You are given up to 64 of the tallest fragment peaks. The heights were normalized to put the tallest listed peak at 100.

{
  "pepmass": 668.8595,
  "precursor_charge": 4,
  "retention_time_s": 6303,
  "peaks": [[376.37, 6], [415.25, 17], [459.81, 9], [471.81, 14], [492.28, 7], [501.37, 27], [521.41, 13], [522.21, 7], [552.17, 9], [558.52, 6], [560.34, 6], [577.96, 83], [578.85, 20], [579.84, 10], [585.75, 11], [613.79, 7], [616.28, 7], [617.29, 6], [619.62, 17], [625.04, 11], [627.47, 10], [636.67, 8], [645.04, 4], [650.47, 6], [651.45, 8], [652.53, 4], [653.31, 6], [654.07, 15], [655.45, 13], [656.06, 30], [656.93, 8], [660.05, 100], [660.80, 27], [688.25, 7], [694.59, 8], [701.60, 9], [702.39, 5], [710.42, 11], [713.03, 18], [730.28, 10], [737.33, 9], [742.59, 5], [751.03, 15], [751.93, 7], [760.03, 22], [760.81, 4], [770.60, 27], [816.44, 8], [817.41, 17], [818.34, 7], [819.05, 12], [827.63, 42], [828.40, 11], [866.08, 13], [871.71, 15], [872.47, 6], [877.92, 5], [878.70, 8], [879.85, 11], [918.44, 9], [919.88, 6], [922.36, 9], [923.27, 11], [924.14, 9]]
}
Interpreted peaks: y1 +K[+229.1629] 376.37; y8++ 577.96; y10++ +GV 656.06; y11++ +N 713.03; y12++ +D 770.60; y13++ +N 827.63; y14++ +T 877.92; y15+++ +T 619.62; b4 688.25; b5 +E 817.41; b6 +T 918.44; b11++ 710.42; b12++ +V 760.03; b13++ +L 816.44; b14++ +V 866.08; b12-H2O++ 751.03; b5 isotope 818.34
Best match: [+229.1629]-EAEEETTNDNGVLVLEPARK[+229.1629]
Confidence: very high
Modifications: a TMT 6/10/11-plex tag on the N-terminus and a TMT 6/10/11-plex tag on K20 | Formula: C108[13C]8H192N28[15N]2O41 | Calculated mass: 2671.4070 Da | Bonds covered: 12 of 19 | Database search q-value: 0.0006 | Species: Homo sapiens | Observed mass: 2671.409 Da

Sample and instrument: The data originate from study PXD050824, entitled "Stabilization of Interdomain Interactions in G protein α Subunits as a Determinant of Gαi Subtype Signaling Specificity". Organism(s): Homo sapiens. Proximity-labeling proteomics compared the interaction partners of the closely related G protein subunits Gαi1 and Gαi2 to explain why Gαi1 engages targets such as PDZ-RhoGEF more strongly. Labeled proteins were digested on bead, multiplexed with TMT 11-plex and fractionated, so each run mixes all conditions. Digestion of the proteins employed trypsin. Acquired on Orbitrap Fusion with CID. Fragment tolerance: 0.5 m/z.